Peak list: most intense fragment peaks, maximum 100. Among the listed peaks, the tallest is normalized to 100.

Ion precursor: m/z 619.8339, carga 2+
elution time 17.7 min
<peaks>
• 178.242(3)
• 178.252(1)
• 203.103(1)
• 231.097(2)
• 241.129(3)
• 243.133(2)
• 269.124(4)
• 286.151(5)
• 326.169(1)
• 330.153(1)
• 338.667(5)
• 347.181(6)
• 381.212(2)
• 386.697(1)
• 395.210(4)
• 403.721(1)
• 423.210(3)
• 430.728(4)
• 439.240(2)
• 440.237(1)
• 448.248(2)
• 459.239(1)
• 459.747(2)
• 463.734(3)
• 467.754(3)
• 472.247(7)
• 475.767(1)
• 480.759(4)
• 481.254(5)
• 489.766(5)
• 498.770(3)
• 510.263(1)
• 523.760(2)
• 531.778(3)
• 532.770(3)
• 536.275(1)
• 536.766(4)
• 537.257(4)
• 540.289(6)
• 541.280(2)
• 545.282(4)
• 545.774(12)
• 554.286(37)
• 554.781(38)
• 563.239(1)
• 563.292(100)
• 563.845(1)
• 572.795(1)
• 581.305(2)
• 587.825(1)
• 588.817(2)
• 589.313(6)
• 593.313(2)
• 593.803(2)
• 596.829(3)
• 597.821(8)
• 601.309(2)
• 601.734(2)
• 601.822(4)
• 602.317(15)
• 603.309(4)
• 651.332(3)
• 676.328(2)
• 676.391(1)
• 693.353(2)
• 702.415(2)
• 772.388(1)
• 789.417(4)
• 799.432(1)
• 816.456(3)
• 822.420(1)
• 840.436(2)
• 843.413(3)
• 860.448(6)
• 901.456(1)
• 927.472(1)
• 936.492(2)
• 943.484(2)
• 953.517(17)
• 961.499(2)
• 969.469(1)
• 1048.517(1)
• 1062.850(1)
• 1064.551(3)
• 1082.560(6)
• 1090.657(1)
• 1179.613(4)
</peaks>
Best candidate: REHNRLATEL
Probability: 95%
Other candidates: nothing close
Elemental formula: C51H87N19O17; Monoisotopic mass: 1237.6527 Da; Error: +0.4 ppm; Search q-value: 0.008; Measured neutral mass: 1237.653 Da
Marked peaks: b9++ at 554.286, y8 at 953.517, b9-NH3++ at 545.774, b7-NH3 at 860.448, b5++ at 347.181, y9 at 1082.560, b2 at 286.151, b5-NH3++ at 338.667, b8++ at 489.766, b8-NH3++ at 481.254, b7-NH3++ at 430.728, b6-NH3 at 789.417, b9-H2O++ at 545.282, b2-NH3 at 269.124, b8-H2O++ at 480.759, b4 at 537.257, b3 at 423.210, y9-H2O at 1064.551, y7 at 816.456, b7++ at 439.240, b5-NH3 at 676.328, y6 at 702.415, y8-NH3 at 936.492, b5 at 693.353, b8-NH3 at 961.499, y2-H2O at 243.133, y7-NH3 at 799.432, b6++ at 403.721

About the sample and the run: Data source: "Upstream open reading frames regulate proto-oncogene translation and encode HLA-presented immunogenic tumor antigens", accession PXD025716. The material is from Homo sapiens. Experimental condition: material: CD34-enriched hematopoietic progenitor cells from mobilized blood; clinical group: benign (no hematological malignancy); extract: HLA class I peptides (W6/32 immunoaffinity); method: nano-LC-MS/MS, Orbitrap Fusion Lumos, CID, positive. The peptides went into the measurement without being digested by a protease. The technique used to fragment the peptides was CID.